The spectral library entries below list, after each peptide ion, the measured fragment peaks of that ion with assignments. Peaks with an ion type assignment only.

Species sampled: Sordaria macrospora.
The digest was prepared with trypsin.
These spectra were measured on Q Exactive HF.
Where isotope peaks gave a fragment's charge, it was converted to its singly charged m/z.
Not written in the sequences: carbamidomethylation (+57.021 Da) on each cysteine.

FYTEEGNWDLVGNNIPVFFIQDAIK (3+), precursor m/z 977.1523
203.104:1 <TE-CO internal>
229.094:2 <NN internal>
231.099:2 <TE internal>
260.198:1 <y2>
265.119:1 <YT internal>
283.145:14 <a2>
286.115:5 <GNN internal>
295.144:2 <FF internal>
311.140:7 <b2>
315.131:1 <QDA internal>
331.234:1 <y3>
344.198:6 <PVF internal>
360.141:2 <TEE internal>
385.182:2 <VGNN internal>
394.172:2 <b3-H2O>
399.200:5 <GNNI internal>
408.231:1 <FFI internal>
412.190:3 <b3>
428.213:2 <IQDA internal>
446.262:3 <y4>
491.267:8 <y8^2>
523.215:3 <b4-H2O>
541.233:2 <b4>
557.293:2 <y5-NH3>
574.321:5 <y5>
604.353:5 <PVFFI internal>
652.257:2 <b5-H2O>
670.272:2 <b5>
687.405:7 <y6>
732.407:3 <PVFFIQ internal>
824.301:1 <b7-NH3>
834.473:10 <y7>
841.343:2 <b7>
981.547:21 <y8>
1009.424:1 <b8-H2O>
1010.398:2 <b8-NH3>
1027.428:3 <b8>
1080.613:3 <y9>
1124.444:1 <b9-H2O>
1125.420:1 <b9-NH3>
1142.437:6 <b9>
1159.639:2 <y10-H2O>
1177.664:100 <y10>
1237.516:1 <b10-H2O>
1238.505:4 <b10-NH3>
1255.529:4 <b10>
1290.760:1 <y11>
1337.572:3 <b11-NH3>
1354.590:1 <b11>
1575.865:1 <y14>
1621.693:1 <b14-H2O>
1622.685:1 <b14-NH3>
Estimated probability: 99%